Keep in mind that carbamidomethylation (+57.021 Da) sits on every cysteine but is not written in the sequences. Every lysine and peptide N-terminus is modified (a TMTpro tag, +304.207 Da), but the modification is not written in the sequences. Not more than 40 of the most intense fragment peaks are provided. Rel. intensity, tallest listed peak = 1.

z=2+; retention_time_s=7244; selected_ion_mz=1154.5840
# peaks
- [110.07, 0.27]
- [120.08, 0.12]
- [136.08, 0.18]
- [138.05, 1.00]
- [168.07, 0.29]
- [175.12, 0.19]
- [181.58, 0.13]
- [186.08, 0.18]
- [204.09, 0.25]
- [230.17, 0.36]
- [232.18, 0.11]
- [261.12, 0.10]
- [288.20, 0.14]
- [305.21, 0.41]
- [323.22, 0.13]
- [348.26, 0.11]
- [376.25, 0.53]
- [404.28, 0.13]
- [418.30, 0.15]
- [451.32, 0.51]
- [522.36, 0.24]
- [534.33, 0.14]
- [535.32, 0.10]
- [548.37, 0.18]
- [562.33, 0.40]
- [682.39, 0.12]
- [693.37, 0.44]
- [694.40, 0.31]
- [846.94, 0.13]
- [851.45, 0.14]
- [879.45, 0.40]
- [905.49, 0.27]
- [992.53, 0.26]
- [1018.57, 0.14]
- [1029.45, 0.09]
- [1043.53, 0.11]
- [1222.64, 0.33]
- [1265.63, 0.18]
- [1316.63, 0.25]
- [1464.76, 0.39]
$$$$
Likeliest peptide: AWMWLASDFSDGDAK 99%
Formula: C93[13C]14H156N20[15N]4O30S
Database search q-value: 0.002
Organism: Mus musculus
Measured neutral mass: 2307.153 Da
Residues whose order the peaks leave open: A6-D8, F9-D11, G12-D13
Interpreted peaks: 120.08 = Imm-F; 305.21 = intact tag; 348.26 = a(1); 376.25 = b(1); 451.32 = y(1); 522.36 = y(2); 534.33 = a(2); 562.33 = b(2); 693.37 = b(3); 694.40 = y(4); 851.45 = a(4); 879.45 = b(4); 992.53 = b(5); 1043.53 = y(7); 1265.63 = b(8); 1316.63 = y(10)

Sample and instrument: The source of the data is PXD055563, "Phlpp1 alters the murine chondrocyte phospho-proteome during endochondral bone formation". The sample comes from Mus musculus. Sample details: material: chondrocytes; extract: total protein (unenriched); fraction: 03. The proteins were cleaved with trypsin. Instrument = Orbitrap Fusion Lumos.